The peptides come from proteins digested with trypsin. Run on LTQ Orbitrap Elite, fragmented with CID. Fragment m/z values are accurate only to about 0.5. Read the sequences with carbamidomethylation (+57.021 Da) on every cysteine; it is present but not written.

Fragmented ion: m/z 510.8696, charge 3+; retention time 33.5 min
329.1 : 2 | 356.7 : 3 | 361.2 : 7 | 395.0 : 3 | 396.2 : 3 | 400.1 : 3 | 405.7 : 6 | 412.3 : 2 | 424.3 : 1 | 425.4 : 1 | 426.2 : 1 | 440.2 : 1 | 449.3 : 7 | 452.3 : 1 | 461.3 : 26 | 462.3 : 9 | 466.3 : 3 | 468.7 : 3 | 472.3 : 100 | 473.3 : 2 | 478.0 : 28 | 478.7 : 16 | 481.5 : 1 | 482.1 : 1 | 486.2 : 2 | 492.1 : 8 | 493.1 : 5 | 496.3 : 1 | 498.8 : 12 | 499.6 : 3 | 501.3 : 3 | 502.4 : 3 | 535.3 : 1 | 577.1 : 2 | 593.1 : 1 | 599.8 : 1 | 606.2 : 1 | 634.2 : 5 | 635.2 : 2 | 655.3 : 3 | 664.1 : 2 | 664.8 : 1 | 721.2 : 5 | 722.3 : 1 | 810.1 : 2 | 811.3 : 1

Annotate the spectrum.
577.1 is y5; 634.2 is y6 +G; 721.2 is y7 +S; 361.2 is y7++; 810.1 is b6; 405.7 is b6++; 449.3 is b7++ +S; 478.0 is b8++ +G; 356.7 is b6-H3PO4++; 400.1 is b7-H3PO4++; 478.7 is prec-H3PO4+++; 635.2 is y6 isotope; 722.3 is y7 isotope; 811.3 is b6 isotope

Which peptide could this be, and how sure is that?
RVES(ph)EESGDEEGK, secure, 99%

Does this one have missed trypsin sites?
Missed cleavages: 1; C-terminal to R1.

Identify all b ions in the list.
b6, b7 and b8.